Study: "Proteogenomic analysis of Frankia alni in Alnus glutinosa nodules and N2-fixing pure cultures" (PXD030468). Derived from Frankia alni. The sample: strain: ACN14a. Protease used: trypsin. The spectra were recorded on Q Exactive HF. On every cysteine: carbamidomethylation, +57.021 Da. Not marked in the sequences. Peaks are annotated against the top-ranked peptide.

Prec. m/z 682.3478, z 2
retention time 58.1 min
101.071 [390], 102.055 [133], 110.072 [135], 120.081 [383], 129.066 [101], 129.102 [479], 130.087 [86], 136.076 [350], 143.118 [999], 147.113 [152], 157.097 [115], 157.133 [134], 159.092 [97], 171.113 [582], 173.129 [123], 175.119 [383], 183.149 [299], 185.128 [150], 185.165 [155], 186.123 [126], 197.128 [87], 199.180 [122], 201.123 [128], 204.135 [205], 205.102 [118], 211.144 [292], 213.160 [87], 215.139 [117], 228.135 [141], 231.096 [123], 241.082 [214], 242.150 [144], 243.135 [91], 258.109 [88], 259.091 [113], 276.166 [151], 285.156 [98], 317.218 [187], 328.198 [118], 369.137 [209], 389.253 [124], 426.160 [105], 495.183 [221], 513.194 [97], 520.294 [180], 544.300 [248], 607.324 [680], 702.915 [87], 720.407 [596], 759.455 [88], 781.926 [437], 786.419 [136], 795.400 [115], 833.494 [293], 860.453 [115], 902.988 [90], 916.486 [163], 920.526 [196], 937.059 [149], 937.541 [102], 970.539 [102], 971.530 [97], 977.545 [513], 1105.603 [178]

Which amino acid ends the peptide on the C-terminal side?
Residue: arginine (R).

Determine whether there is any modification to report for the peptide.
Negative.

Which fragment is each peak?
[(101.071, "imm. Q"), (102.055, "a1"), (175.119, "y1"), (231.096, "a2"), (241.082, "b2-H2O"), (259.091, "b2"), (276.166, "y2"), (369.137, "b3-H2O"), (389.253, "y3"), (426.160, "b4-H2O"), (513.194, "b5-H2O"), (520.294, "y4"), (544.300, "y10-H2O^2"), (607.324, "y5"), (720.407, "y6"), (833.494, "y7"), (920.526, "y8"), (977.545, "y9"), (1105.603, "y10")]

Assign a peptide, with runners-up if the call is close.
EEQGSLLSMLTR (confidence 0.99)

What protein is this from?
Transcriptional regulator (FRAAL0711, Q0RSS5), residues 119 to 130.

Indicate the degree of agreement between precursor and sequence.
That is an error of -0.2 ppm, since the calculated m/z is 682.3479.

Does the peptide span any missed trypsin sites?
No site was missed.